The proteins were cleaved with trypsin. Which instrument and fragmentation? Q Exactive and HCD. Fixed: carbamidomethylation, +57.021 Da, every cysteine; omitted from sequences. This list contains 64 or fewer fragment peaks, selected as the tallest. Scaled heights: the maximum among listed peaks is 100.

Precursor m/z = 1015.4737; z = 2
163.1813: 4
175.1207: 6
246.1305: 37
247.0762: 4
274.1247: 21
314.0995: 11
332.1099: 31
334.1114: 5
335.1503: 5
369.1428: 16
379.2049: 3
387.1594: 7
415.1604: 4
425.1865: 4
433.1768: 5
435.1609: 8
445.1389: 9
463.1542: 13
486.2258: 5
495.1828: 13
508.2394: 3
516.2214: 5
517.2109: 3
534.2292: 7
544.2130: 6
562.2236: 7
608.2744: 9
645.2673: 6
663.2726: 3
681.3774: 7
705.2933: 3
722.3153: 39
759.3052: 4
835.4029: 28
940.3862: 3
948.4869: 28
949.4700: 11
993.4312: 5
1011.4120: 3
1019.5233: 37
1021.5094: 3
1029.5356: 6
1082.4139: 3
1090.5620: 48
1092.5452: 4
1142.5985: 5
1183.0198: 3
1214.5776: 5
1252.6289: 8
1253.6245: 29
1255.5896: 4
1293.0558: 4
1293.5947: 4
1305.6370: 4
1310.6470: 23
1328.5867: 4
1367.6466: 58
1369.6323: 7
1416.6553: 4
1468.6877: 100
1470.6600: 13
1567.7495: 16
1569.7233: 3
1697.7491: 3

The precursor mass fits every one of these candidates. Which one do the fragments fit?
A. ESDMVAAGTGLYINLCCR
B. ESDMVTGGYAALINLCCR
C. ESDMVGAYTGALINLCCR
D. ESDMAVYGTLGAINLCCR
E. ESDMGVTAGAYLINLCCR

Answer: B, ESDMVTGGYAALINLCCR. For the b and y ions, the match counts are 11 for A, 18 for B, 14 for C, 9 for D and 11 for E.

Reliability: 0.99
Fragment matches:
mz,ion
175.12,y(1)
246.13,LC-CO internal
247.08,DM internal
274.12,LC internal
314.10,b(3)-H2O
332.11,b(3)
334.11,SDM internal
335.15,y(2)
433.18,SDMV internal
435.16,a(4)
445.14,b(4)-H2O
463.15,b(4)
495.18,y(3)
534.23,a(5)
544.21,b(5)-H2O
562.22,b(5)
608.27,y(4)
645.27,b(6)-H2O
663.27,b(6)
705.29,y(5)-NH3
722.32,y(5)
759.31,b(8)-H2O
835.40,y(6)
940.39,b(9)
948.49,y(7)
1011.41,b(10)
1019.52,y(8)
1090.56,y(9)
1253.62,y(10)
1310.65,y(11)
1367.65,y(12)